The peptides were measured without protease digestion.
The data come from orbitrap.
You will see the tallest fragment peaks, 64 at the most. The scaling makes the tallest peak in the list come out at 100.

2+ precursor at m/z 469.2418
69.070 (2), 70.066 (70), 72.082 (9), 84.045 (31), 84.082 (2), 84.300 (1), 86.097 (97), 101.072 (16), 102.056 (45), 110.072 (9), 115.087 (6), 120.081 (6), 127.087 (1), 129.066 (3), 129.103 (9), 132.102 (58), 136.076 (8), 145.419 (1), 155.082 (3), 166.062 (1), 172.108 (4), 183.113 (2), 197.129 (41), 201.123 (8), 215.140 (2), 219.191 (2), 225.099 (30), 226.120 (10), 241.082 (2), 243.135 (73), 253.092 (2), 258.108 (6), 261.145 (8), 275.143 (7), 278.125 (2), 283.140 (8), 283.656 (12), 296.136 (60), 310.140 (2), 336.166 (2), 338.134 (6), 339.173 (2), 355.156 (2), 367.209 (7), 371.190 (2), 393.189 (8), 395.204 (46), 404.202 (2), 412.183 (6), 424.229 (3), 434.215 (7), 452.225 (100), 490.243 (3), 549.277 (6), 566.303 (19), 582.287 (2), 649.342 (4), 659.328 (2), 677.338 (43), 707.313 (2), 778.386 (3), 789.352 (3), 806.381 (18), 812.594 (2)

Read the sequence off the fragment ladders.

The precursor is at m/z 469.2418, its charge is 2+, and its neutral mass is 936.469 Da.

From the N-terminus, the b series, with one proton (1.007) as its origin:
b2 225.099: +224.092 = possibly H + S
b3 296.136: +71.037 = A
b4 395.204: +99.068 = V
b5 452.225: +57.021 = G
b6 549.277: +97.052 = P
b7 677.338: +128.061 = Q
b8 806.381: +129.043 = E
Step from the final b ion to the whole peptide (MH+ - H2O): 113.08 = L/I

These singly charged ions give only part of the sequence: [gap 224.092]AVGPQEL. L is written for L/I.

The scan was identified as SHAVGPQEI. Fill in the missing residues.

SH accounts for the 224.092 gap (calc. 224.091).
The peptide's calculated mass is 936.466 Da.

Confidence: 0.99
Interpreted peaks: {"132.102": "y1+", "261.145": "y2+", "225.099": "b2+", "296.136": "b3+", "395.204": "b4+", "452.225": "b5+", "549.277": "b6+", "275.143": "b6++", "677.338": "b7+", "339.173": "b7++", "806.381": "b8+", "243.135": "y2-H2O+", "371.190": "y3-H2O+", "278.125": "b3-H2O+", "434.215": "b5-H2O+", "659.328": "b7-H2O+", "789.352": "b8-NH3+", "367.209": "a4+", "424.229": "a5+", "649.342": "a7+", "778.386": "a8+", "127.087": "int. GP-CO", "155.082": "int. GP", "226.120": "int. PQ", "258.108": "int. QE", "283.140": "int. GPQ", "412.183": "int. GPQE", "70.066": "immonium P", "72.082": "immonium V", "84.045": "immonium E-H2O", "86.097": "immonium L/I", "101.072": "immonium Q", "102.056": "immonium E", "110.072": "immonium H"}